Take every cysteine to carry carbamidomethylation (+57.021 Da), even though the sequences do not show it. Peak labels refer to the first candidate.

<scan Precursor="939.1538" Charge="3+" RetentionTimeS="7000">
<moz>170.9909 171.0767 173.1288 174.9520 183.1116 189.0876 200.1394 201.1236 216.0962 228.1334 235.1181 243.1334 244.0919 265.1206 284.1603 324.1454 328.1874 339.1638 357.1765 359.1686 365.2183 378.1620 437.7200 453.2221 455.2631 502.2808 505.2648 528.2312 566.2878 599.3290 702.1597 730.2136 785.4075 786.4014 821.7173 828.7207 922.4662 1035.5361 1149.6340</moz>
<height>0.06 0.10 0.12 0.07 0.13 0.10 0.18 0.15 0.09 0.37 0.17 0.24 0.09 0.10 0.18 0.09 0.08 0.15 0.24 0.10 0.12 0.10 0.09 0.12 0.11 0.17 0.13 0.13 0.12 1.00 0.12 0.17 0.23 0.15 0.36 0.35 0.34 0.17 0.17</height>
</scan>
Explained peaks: 365.2183 [y3+ +AFK], 183.1116 [y3++], 502.2808 [y4+ +H], 599.3290 [y5+ +P], 785.4075 [y6+ +W], 922.4662 [y7+ +H], 1035.5361 [y8+ +I], 189.0876 [b2+ +TS], 243.1334 [y4-NH3++], 453.2221 [y7-NH3++], 171.0767 [b2-H2O+], 284.1603 [b3-H2O+], 528.2312 [b5-NH3+], 173.1288 [int SL-CO], 200.1394 [int NL-CO], 201.1236 [int SL], 216.0962 [int EN-CO], 228.1334 [int NL], 235.1181 [int PH], 244.0919 [int EN], 324.1454 [int HW], 328.1874 [int VDL], 339.1638 [int LEN-H2O], 357.1765 [int LEN], 378.1620 [int YVD], 455.2631 [int NLNL], 505.2648 [int LEYV]
Matches:
1. TSLENLNLEYVDLYLIHWPHAFK | high
Elemental formula: C134H195N31O36; Calculated monoisotopic mass: 2814.4381 Da; Mass error: +0.5 ppm; Cleavages seen: 7 of 22; Source protein: NADP-dependent oxidoreductase domain-containing protein (g.15371, A0A1B6GJ45)

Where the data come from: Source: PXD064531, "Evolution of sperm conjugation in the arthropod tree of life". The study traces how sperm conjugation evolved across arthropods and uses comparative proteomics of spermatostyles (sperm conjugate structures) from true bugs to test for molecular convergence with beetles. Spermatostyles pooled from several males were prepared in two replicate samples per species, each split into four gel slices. Sample details: organism: Cuerna striata; material: spermatostyles (pooled from several males); extract: SDS-PAGE gel slice, in-gel tryptic digest; fraction: gel slice 4. Enzyme: trypsin. The measurements were made on Orbitrap Fusion Lumos.